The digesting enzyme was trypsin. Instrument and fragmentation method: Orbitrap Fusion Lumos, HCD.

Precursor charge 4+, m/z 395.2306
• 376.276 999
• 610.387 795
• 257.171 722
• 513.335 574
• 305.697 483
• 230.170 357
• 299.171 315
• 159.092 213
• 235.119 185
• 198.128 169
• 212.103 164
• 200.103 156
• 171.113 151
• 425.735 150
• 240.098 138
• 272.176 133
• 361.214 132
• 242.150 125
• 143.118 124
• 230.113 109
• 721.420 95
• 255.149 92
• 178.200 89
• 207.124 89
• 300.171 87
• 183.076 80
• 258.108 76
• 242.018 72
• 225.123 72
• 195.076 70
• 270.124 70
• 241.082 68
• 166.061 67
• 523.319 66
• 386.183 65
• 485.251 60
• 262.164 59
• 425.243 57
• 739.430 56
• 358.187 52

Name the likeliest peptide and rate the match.
VAQWLIQEPHK(+229.16), probability 99%

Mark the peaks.
376.276,y1
513.335,y2
257.171,y2++
610.387,y3
305.697,y3++
739.430,y4
171.113,b2
299.171,b3
485.251,b4
721.420,y4-H2O
361.214,y4-H2O++
425.243,y5-H2O++
425.735,y5-NH3++
143.118,a2
200.103,int AQ
207.124,int PH-CO
230.113,int QE-CO
235.119,int PH
240.098,int QE-H2O
242.150,int IQ
258.108,int QE
272.176,int WL-CO
300.171,int WL
386.183,int AQW
159.092,imm. W
230.170,cleaved tag

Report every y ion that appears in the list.
y1, y2, y3 and y4.

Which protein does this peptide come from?
Adenosine kinase (Adk, P55264), residues 88 to 98.